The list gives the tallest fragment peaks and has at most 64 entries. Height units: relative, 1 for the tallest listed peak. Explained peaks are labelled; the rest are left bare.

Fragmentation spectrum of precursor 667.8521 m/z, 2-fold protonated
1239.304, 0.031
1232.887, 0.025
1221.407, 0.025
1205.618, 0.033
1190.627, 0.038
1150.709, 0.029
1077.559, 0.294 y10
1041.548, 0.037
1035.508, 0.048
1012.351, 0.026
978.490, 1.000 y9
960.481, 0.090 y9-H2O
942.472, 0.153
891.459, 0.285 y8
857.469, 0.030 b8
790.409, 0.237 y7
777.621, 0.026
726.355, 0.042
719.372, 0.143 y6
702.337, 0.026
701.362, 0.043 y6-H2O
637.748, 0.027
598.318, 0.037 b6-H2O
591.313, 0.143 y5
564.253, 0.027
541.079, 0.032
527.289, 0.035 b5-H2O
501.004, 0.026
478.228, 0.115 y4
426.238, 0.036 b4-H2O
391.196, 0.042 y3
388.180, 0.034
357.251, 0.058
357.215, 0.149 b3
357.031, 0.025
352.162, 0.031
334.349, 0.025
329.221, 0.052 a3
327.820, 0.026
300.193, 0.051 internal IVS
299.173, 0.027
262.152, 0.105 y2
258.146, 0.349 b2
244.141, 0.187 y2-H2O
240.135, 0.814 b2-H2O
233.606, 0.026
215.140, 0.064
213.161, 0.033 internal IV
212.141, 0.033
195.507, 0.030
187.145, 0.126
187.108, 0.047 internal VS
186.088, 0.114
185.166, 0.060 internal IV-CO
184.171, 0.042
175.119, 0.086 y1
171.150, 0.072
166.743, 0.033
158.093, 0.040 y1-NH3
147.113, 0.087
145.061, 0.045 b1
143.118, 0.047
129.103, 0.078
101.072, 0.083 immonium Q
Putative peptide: [Carbamyl]-TIVSTAQISESR [high]
Modified residues: carbamylation on the N-terminus
Theoretical neutral mass: 1333.6838 Da
Explained intensity: 74%
Bond coverage: 11 of 11
Precursor neutral mass: 1333.690 Da
Order not shown by the fragments: none

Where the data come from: Sample from Homo sapiens. The sample was digested using trypsin. Fragmentation mode: HCD.